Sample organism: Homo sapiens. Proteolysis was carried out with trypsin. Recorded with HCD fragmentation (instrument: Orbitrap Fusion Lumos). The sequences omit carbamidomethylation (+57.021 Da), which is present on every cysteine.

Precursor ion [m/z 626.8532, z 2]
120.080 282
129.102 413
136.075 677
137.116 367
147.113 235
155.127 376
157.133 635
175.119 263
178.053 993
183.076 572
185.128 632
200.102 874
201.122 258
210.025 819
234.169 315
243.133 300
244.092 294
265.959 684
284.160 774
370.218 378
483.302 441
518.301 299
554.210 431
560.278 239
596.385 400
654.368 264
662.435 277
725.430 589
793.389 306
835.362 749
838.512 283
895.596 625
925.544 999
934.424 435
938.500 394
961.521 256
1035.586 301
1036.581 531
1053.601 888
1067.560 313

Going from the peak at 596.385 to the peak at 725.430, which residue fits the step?
The step is 129.045; glutamate (E) has residue mass 129.043 and matches it.

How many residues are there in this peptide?
It contains 11 residues.

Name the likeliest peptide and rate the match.
AQQSLELIQSK(+8) 99%

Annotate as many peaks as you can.
y1-H2O 137.12 | y1 155.13 | b2-NH3 183.08 | b2 200.10 | y3 370.22 | y4 483.30 | y9-H2O²⁺ 518.30 | y5 596.39 | y6 725.43 | y7 838.51 | y8 925.54 | y9-H2O 1035.59 | y9-NH3 1036.58 | y9 1053.60

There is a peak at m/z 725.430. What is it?
m/z 725.430 represents y6, namely the last 6 residues (ELIQSK), charge 1+.

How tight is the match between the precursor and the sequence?
Computed m/z 626.8530, giving +0.3 ppm error.